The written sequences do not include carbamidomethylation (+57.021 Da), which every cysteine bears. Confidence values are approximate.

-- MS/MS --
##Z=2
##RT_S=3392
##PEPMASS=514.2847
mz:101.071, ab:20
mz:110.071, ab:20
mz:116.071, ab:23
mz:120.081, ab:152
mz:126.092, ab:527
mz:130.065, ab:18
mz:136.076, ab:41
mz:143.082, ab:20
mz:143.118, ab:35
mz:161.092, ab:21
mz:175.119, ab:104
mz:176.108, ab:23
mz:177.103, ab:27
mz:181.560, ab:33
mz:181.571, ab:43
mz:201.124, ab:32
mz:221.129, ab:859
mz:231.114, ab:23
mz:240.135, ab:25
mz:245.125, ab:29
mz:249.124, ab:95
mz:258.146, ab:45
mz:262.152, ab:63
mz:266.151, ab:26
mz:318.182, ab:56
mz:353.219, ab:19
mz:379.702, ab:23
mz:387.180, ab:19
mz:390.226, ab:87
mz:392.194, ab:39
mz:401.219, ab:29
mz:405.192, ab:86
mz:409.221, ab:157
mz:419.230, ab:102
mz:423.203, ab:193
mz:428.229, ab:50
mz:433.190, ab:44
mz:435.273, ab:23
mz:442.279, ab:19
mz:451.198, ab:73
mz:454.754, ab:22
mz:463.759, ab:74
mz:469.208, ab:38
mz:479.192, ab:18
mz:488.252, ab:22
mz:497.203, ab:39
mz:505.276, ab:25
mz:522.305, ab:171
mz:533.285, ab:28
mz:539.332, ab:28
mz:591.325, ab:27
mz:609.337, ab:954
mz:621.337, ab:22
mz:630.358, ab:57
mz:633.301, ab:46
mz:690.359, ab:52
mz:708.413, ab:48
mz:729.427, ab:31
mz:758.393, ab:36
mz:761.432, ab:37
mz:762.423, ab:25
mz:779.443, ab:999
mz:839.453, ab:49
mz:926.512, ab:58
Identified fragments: y1 at 175.12, y2 at 262.15, y3 at 409.22, y4 at 522.31, y5 at 609.34, y6 at 779.44, y6++ at 390.23, y7 at 926.51, y7++ at 463.76, b2 at 249.12, b3 at 419.23, y2-NH3 at 245.13, y3-NH3 at 392.19, y5-H2O at 591.33, y6-H2O at 761.43, y6-NH3 at 762.42, y7-H2O++ at 454.75, b2-H2O at 231.11, b3-H2O at 401.22, b4-H2O at 488.25, a2 at 221.13, parent-H2O++ at 505.28, int. SI at 201.12, int. K(ac)S-H2O at 240.14, int. K(ac)S at 258.15, int. FK(ac) at 318.18, immonium F at 120.08, immonium K(ac)-NH3 at 126.09, immonium K(ac) at 143.12
Assignment: TFK(ac)SIFSR
Match probability: 99%
Modifications: acetylation on K3
Chemical formula: C48H74N12O13
Calculated mass: 1026.5498 Da
Precursor mass error: +4.9 ppm
Bonds covered: 7 of 7
Species: Saccharomyces cerevisiae
Order taken from the database: none

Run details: Source species: Saccharomyces cerevisiae. Sample details: material: cells; medium: medium lacking leucine and uracil. The sample was digested using trypsin. How were the spectra acquired? On Orbitrap Eclipse, using HCD.